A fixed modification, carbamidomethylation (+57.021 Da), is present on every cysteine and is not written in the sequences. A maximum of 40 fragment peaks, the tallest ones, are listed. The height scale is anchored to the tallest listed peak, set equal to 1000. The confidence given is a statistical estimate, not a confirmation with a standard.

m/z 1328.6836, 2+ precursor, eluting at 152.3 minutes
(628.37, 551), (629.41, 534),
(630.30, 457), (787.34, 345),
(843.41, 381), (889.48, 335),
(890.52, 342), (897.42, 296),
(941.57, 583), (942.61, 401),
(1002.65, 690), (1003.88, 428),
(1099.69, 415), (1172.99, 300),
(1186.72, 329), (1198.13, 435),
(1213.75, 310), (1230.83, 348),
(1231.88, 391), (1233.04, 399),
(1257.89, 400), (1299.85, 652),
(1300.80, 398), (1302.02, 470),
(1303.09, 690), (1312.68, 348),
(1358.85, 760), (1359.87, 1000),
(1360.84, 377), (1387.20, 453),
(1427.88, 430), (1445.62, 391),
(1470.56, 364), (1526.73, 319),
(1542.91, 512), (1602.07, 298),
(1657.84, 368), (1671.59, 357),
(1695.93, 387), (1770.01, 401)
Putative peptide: [Delta:H(2)C(2)]-ELFNVIQADEIGADIITCPADVVK (tentative, 40%)
Precursor neutral mass: 2655.353 Da
What each peak is:
(628.37, 551) "y6", (629.41, 534) "none",
(630.30, 457) "none", (787.34, 345) "none",
(843.41, 381) "none", (889.48, 335) "y8",
(890.52, 342) "none", (897.42, 296) "none",
(941.57, 583) "b8", (942.61, 401) "b8+i",
(1002.65, 690) "y9", (1003.88, 428) "none",
(1099.69, 415) "none", (1172.99, 300) "none",
(1186.72, 329) "none", (1198.13, 435) "none",
(1213.75, 310) "none", (1230.83, 348) "y11",
(1231.88, 391) "none", (1233.04, 399) "none",
(1257.89, 400) "none", (1299.85, 652) "none",
(1300.80, 398) "none", (1302.02, 470) "none",
(1303.09, 690) "none", (1312.68, 348) "none",
(1358.85, 760) "y13", (1359.87, 1000) "none",
(1360.84, 377) "none", (1387.20, 453) "none",
(1427.88, 430) "none", (1445.62, 391) "none",
(1470.56, 364) "none", (1526.73, 319) "none",
(1542.91, 512) "none", (1602.07, 298) "none",
(1657.84, 368) "none", (1671.59, 357) "none",
(1695.93, 387) "none", (1770.01, 401) "none"

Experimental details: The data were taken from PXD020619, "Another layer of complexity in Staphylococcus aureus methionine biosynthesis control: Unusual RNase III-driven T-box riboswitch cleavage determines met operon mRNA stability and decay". The sample under study is from Staphylococcus aureus subsp. aureus str. Newman. Conditions of this sample: strain: Newman; material: cells; medium: chemically defined medium without methionine; treatment: methionine addition after methionine deprivation; dose: 10 mM methionine; time: 240 min after methionine addition; method: Orbitrap Elite, label-free. Digestion enzyme: trypsin. Fragmentation | CID. Fragment m/z values are accurate only to about 0.5.